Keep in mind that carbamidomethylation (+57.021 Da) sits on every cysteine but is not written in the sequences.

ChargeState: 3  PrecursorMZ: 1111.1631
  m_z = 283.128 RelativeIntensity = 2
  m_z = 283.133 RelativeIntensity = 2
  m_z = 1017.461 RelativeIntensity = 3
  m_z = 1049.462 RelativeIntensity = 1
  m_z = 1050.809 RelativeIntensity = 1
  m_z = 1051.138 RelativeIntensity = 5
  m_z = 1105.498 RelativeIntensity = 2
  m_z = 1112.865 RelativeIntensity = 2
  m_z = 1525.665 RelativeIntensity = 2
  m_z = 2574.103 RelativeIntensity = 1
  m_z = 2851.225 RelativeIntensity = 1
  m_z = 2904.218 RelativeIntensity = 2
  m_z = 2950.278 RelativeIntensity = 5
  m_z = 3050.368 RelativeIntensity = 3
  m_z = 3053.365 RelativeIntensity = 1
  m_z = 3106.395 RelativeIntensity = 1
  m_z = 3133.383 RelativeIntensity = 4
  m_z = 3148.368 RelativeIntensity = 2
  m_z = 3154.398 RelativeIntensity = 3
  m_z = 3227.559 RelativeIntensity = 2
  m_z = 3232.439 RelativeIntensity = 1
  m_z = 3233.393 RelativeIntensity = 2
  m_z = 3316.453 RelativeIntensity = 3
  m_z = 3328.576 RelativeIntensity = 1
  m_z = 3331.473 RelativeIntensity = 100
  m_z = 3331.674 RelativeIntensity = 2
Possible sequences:
1) VSQISNEAFENDNHQFEFHPSFDMVVTY, 0.90
Mass error: +3.3 ppm; Backbone bonds with an ion: 5 of 27; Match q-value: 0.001; Source protein: Phage protein (A0A6M4B7G0); Protein positions: 135-162; Observed mass: 3330.467 Da
What each peak is: y2 = 283.128, y21 = 2574.103, b24 = 2851.225, y24 = 2904.218, b25 = 2950.278, b27-NH3 = 3133.383, prec = 3331.473

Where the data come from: The protease here was trypsin. The measurements were made on timsTOF HT.